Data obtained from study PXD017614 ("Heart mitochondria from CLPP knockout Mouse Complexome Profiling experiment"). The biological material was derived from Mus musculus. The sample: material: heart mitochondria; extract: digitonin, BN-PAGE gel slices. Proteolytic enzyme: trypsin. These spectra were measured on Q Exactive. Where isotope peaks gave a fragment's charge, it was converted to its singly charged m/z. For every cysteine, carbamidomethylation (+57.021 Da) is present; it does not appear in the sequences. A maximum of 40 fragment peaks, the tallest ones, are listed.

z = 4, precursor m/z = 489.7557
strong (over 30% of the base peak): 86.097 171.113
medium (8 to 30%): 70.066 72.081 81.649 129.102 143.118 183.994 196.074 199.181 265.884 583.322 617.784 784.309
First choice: KKFQTNYASTTHLMTGK
Confidence: toss-up, 60%
Identified fragments: 86.097 (Imm-L/I), 129.102 (b2++)